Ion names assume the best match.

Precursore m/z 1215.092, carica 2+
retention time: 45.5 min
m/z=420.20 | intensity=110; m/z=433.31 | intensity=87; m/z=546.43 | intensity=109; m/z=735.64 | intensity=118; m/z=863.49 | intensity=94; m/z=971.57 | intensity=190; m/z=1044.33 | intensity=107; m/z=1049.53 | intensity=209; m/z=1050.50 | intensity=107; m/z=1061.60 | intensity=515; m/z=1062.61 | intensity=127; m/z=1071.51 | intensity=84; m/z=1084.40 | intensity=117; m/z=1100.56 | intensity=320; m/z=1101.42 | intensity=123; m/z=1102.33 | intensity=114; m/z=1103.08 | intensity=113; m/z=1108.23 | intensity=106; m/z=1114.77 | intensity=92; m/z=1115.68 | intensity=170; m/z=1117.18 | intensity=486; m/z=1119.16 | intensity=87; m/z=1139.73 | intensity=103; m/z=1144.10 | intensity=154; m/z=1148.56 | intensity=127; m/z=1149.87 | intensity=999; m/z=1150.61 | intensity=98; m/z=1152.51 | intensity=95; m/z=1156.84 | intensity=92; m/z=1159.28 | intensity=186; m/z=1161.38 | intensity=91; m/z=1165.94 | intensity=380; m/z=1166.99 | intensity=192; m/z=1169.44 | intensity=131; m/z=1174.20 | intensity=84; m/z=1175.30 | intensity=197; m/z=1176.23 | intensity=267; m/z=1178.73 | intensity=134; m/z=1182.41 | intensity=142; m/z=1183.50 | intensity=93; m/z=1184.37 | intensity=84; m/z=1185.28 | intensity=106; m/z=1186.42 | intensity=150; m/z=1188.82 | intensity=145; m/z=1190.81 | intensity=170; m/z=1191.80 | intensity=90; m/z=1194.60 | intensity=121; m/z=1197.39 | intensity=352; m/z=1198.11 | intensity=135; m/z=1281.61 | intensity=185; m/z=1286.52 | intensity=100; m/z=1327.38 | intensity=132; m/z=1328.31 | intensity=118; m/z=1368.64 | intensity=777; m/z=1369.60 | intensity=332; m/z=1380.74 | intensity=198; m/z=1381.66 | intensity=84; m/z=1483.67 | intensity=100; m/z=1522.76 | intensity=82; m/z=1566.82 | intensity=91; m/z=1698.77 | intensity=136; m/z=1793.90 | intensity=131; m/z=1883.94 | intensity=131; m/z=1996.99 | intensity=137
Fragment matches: 420.20 is y3 +MNR; 863.49 is y7; 1049.53 is y8 +W; 1148.56 is y9 +V; 1368.64 is y11 +GY; 1483.67 is y12 +D; 1698.77 is y14 +SQ; 1883.94 is y16 +AN; 1996.99 is y17 +I; 433.31 is b1 +[TMTpro]-Q; 546.43 is b2 +I; 1061.60 is b7; 1281.61 is b9 +GY; 1380.74 is b10 +V; 1566.82 is b11 +W; 1793.90 is b13 +QV; 1100.56 is b8-H2O; 1050.50 is y8 isotope; 1062.61 is b7 isotope; 1101.42 is b8-H2O isotope; 1369.60 is y11 isotope; 1381.66 is b10 isotope
Peptide call: [TMTpro]-QIANSQDGYVWQVTDMNR, 99%
Calculated mass: 2428.1766 Da; Matched intensity: 38%; Backbone bonds with an ion: 10 of 17; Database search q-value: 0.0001; From protein: RNA-binding protein RO60 (RO60, P10155)

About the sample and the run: The biological source of the sample is Homo sapiens. HEK293T cells were subjected to Torin1 treatment or withdrawal of single amino acids, and newly synthesized proteins were labelled with azidohomoalanine, enriched on streptavidin and quantified by TMTpro 16plex. The protease used was trypsin. Fragmentation by CID; spectra measured on Orbitrap Fusion Lumos. MS2 resolution: low (0.5 m/z tolerance).